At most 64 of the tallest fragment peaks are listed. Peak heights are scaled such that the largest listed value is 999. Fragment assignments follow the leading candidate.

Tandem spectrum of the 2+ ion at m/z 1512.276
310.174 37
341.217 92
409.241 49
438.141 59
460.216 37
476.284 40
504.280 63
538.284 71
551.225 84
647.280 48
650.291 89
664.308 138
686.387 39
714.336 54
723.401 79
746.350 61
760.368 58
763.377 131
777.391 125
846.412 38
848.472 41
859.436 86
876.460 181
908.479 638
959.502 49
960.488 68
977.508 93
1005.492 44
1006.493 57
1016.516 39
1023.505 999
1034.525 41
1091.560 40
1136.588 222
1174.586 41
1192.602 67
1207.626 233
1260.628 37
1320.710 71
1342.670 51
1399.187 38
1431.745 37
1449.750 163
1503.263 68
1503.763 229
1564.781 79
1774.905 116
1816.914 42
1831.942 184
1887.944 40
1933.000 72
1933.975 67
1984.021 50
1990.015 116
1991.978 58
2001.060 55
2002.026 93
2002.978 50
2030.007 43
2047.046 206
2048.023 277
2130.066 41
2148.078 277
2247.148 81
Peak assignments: [(310.174, "y2"), (341.217, "b3"), (409.241, "y3"), (438.141, "int(NYC(cam))"), (476.284, "a4"), (504.280, "b4"), (538.284, "y4"), (551.225, "int(INYC(cam))"), (647.280, "b5-NH3"), (664.308, "b5"), (760.368, "b6-NH3"), (777.391, "b6"), (848.472, "a7"), (859.436, "b7-NH3"), (876.460, "b7"), (959.502, "b8-H2O"), (960.488, "b8-NH3"), (977.508, "b8"), (1005.492, "y8-H2O"), (1006.493, "y8-NH3"), (1016.516, "b9-H2O"), (1023.505, "y8"), (1034.525, "b9"), (1091.560, "b10"), (1136.588, "y9"), (1174.586, "b11-H2O"), (1192.602, "b11"), (1207.626, "y10"), (1260.628, "y23++"), (1320.710, "y11"), (1399.187, "y25++"), (1431.745, "y12-H2O"), (1449.750, "y12"), (1503.263, "prec-H2O++"), (1503.763, "prec-NH3++"), (1564.781, "y13"), (1774.905, "y15"), (1816.914, "b17"), (1831.942, "y16"), (1887.944, "b18"), (1933.000, "y17"), (1984.021, "b19-NH3"), (1990.015, "y18"), (2030.007, "y19-NH3"), (2047.046, "y19"), (2130.066, "y20-H2O"), (2148.078, "y20"), (2247.148, "y21")]
Call: LINYC(cam)LVTGGTGPLDELAINGQK(cm)EVYK
Chance of being right: 0.70
Alternative assignments: other (0.30)
Observed mass: 3022.537 Da

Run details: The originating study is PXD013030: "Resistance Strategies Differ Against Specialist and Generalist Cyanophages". Proteins extracted in 2% SDC with sonication, reduced, alkylated and digested twice with trypsin, desalted on C18 tips; label-free reverse-phase nanoLC (180 min gradient) on a Q Exactive Plus, positive mode, top-10 HCD. Sample conditions: organism: Synechococcus; treatment: cyanophage infection. Digestion enzyme: trypsin. Peptide fragmentation: HCD.